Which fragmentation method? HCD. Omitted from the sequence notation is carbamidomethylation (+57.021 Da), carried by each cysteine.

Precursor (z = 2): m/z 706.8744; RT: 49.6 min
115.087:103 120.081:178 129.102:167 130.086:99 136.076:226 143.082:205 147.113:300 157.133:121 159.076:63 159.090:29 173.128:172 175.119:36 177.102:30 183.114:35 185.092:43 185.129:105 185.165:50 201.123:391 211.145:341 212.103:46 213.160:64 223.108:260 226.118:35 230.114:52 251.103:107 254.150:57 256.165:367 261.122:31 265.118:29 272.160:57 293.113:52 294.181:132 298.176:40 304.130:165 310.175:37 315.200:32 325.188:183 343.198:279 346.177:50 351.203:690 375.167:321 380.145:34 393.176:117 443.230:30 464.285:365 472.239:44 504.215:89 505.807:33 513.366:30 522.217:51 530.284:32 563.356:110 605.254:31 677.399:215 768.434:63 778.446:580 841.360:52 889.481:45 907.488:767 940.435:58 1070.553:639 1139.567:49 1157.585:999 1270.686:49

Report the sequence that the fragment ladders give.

Converting the precursor at m/z 706.8744 (2+) to neutral mass gives 1411.734 Da.

From the C-terminus, the y series, with water plus one proton (19.018) as its origin:
y1 147.113: +128.095 = K
y2 294.181: +147.068 = F
y3 351.203: +57.022 = G
y4 464.285: +113.082 = L/I
y5 563.356: +99.071 = V
y6 677.399: +114.043 = N
y7 778.446: +101.047 = T
y8 907.488: +129.042 = E
y9 1070.553: +163.065 = Y
y10 1157.585: +87.032 = S
Delta (MH+ - last y): 255.16 = a gap that may be R + V (this step gives no order)

b ladder, read from the N-terminal end, beginning with a proton (1.007):
b2 143.082: +142.075 = possibly A + A
b3 256.165: +113.083 = L/I
b4 343.198: +87.033 = S

From these steps alone: [142.075 Da]LSYETNVLGFK. I and L are not distinguished.

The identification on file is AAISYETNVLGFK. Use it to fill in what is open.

142.075 = AA (calculated 142.074)
Peptide mass: 1411.735 Da (calculated).

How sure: secure
Ions assigned: 147.113 [y1]; 294.181 [y2]; 351.203 [y3]; 464.285 [y4]; 563.356 [y5]; 677.399 [y6]; 778.446 [y7]; 907.488 [y8]; 1070.553 [y9]; 1157.585 [y10]; 143.082 [b2]; 256.165 [b3]; 343.198 [b4]; 129.102 [y1-H2O]; 130.086 [y1-NH3]; 889.481 [y8-H2O]; 1139.567 [y10-H2O]; 325.188 [b4-H2O]; 115.087 [a2]; 315.200 [a4]; 157.133 [int(AI-CO)]; 173.128 [int(IS-CO)]; 183.114 [int(IS-H2O)]; 185.129 [int(AI)]; 185.165 [int(VL-CO)]; 201.123 [int(IS)]; 213.160 [int(VL)]; 223.108 [int(SY-CO)]; 251.103 [int(SY)]; 254.150 [int(AIS-H2O)]; 265.118 [int(YE-CO)]; 272.160 [int(AIS)]; 293.113 [int(YE)]; 380.145 [int(SYE)]; 120.081 [imm. F]; 136.076 [imm. Y]